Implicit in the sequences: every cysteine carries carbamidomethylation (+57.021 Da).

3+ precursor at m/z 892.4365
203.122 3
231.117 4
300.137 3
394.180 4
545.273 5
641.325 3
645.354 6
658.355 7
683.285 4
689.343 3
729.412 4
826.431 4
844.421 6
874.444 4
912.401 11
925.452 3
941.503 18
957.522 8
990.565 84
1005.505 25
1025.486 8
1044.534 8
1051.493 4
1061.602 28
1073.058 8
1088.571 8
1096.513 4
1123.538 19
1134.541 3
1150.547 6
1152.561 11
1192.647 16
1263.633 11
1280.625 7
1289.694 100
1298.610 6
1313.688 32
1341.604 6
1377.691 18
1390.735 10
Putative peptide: GHNGW(diox)VTQIATTPQFPDM(ox)ILSASR
Assignment confidence: 35%
Observed mass: 2674.288 Da
Assigned peaks: 683.29: b6 | 689.34: y12++ | 912.40: b8 | 941.50: y9-CH4SO | 1005.51: y9 | 1025.49: b9 | 1088.57: y10-CH4SO | 1096.51: b10 | 1134.54: y10-H2O | 1152.56: y10 | 1280.63: y11 | 1298.61: b12 | 1313.69: y12-CH4SO | 1377.69: y12

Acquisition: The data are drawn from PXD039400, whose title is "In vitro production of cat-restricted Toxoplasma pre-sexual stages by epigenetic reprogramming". Species listed for the study: Homo sapiens and Toxoplasma gondii RH. Sample details: strain: RH AP2XII-1 mAID / AP2XI-2 mAID; material: infected human foreskin fibroblast cells; genotype: AP2XII-1 and AP2XI-2 conditional double knockdown (auxin-inducible degron); treatment: indole-3-acetic acid (AP2 depletion); time: 48 h; medium: DMEM with 10% fetal bovine serum. The proteins underwent trypsin digestion. For these measurements the instrument was Q Exactive HF.